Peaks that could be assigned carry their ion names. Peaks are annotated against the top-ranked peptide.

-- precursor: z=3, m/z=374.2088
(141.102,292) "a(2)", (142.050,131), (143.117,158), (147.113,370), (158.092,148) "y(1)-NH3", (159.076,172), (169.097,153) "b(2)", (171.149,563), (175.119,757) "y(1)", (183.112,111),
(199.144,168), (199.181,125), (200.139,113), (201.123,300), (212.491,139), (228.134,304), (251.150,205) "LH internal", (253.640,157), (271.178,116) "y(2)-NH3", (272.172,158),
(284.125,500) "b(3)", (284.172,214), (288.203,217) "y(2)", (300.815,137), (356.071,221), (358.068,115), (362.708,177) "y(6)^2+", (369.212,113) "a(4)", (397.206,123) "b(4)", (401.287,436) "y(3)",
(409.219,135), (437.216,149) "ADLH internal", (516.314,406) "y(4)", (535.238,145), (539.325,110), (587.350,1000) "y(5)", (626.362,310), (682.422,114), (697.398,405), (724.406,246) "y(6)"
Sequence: PADLHADLLR
Est. probability: 99%
Formula: C49H81N15O15; Calculated mass: 1119.6037 Da; Precursor mass error: +0.8 ppm; Explained intensity: 51%; Organism: Rattus norvegicus; Residues the ladder does not order: P1-A2

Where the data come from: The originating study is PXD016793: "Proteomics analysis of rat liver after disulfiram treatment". Biological source: Rattus norvegicus. Recorded for this sample: strain: Sprague-Dawley; material: liver; treatment: disulfiram; dose: 100 mg/kg body weight; medium: standard diet; time: 12 weeks. Protease used: trypsin. MS instrument: Q Exactive | fragmentation: HCD.